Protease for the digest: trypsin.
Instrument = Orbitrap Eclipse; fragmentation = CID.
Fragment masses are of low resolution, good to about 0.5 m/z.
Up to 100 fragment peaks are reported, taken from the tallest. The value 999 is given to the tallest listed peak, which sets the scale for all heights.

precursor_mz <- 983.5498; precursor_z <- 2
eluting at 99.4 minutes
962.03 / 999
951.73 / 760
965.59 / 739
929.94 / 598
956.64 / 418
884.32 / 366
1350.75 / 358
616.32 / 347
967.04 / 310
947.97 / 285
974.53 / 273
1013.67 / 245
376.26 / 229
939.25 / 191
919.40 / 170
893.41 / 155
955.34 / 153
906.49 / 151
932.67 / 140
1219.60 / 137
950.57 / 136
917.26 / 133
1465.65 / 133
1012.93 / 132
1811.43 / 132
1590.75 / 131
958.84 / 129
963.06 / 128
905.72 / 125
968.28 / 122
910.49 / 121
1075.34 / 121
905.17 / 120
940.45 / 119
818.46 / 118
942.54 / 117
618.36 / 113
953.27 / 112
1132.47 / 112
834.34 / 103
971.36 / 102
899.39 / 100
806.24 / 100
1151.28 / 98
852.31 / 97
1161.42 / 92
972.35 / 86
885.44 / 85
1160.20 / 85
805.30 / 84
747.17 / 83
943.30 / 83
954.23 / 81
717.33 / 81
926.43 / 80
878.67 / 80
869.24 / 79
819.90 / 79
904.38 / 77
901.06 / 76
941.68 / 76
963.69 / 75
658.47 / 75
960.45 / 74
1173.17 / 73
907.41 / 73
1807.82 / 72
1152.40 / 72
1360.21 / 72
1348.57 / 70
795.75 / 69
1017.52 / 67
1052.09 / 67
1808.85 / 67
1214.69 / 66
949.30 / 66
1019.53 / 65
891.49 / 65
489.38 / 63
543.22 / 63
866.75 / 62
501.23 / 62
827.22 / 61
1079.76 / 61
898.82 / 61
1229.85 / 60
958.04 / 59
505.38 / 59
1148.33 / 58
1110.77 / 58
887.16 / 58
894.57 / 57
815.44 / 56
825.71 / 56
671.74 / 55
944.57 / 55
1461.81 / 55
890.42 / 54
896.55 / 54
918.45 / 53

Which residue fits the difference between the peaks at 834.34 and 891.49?
The spacing of 57.15 matches glycine (G), whose residue mass is 57.02.

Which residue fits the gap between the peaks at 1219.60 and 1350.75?
The difference is 131.15, which corresponds to methionine (M), residue mass 131.04.

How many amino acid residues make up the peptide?
It has 15 residues.

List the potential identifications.
(tmt)-TAVDMSGGTVTVLEK(tmt) [0.99]

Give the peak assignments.
376.26 [y1 +K(tmt)], 505.38 [y2 +E], 618.36 [y3 +L], 717.33 [y4 +V], 818.46 [y5 +T], 917.26 [y6 +V], 1075.34 [y8 +GT], 1132.47 [y9 +G], 1219.60 [y10 +S], 1350.75 [y11 +M], 1465.65 [y12 +D], 501.23 [b3 +(tmt)-TAV], 616.32 [b4 +D], 747.17 [b5 +M], 834.34 [b6 +S], 891.49 [b7 +G], 1148.33 [b10 +GTV], 1348.57 [b12 +TV], 1461.81 [b13 +L], 1590.75 [b14 +E], 899.39 [y6-H2O], 806.24 [a6], 974.53 [prec-H2O++], 918.45 [y6 iso1]